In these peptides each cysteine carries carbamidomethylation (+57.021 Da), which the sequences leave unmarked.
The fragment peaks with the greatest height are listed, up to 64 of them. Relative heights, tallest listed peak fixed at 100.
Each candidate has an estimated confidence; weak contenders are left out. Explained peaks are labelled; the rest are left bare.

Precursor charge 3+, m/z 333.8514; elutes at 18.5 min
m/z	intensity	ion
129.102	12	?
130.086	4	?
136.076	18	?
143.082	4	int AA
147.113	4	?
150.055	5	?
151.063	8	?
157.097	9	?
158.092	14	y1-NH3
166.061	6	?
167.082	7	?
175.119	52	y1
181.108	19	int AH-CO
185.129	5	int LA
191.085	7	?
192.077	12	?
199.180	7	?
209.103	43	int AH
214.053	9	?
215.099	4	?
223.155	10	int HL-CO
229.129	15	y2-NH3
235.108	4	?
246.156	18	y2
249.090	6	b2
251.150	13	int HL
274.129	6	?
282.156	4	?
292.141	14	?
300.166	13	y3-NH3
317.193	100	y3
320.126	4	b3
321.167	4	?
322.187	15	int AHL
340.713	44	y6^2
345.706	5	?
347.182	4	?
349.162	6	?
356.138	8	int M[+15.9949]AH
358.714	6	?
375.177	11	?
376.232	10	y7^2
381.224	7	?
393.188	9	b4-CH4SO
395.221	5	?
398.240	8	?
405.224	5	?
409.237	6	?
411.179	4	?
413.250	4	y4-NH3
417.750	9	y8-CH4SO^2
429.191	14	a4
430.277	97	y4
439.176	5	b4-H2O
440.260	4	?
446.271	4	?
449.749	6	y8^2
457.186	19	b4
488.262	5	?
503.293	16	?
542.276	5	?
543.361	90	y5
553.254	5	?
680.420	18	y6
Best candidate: TM[+15.9949]AHLLAAR - firm
Modified residues: oxidation on M2
Backbone bonds with an ion: 8 of 8
Observed mass: 998.532 Da

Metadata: The sample originates from Homo sapiens. Sample details: clinical group: histologically normal; time: fetal; material: ovary; extract: basic reversed-phase peptide fractionation; method: basic reversed-phase fractionation, LTQ Orbitrap Elite; fraction: 18. The data were collected using HCD fragmentation.